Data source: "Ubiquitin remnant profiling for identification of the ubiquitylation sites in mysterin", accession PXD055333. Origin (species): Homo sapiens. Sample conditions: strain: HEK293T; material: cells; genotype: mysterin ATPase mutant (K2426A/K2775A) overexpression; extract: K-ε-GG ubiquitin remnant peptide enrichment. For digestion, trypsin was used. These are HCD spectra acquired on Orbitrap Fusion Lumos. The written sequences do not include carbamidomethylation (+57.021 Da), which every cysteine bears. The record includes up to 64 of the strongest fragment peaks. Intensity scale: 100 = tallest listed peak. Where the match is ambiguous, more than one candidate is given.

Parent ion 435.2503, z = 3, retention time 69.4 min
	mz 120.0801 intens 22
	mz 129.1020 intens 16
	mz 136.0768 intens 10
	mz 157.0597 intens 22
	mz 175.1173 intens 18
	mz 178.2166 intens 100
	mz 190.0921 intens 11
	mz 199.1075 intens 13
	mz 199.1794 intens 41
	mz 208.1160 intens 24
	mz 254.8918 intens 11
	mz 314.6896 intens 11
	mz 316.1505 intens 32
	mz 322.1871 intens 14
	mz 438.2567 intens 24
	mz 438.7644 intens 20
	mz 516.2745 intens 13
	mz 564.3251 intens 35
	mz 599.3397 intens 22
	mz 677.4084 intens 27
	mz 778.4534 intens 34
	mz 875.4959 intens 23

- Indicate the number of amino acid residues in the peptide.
  A total of 10 residues.

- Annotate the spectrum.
  175.1173: y_1 +R; 322.1871: y_2 +F; 564.3251: y_3 +K[+114.0429]; 677.4084: y_4 +I; 778.4534: y_5 +T; 875.4959: y_6 +P; 438.2567: y_6 2+; 316.1505: b_3 +SDL; 199.1075: int(PT); 120.0801: immonium F

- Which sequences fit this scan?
  #1 SDLIPTIK[+114.0429]FR [99%]

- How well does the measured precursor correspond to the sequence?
  The calculated value is m/z 435.2505, and the resulting error is -0.4 ppm.

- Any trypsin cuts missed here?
  Zero missed sites.

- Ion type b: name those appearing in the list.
  b3.

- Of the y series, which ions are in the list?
  y1, y2, y3, y4, y5 and y6.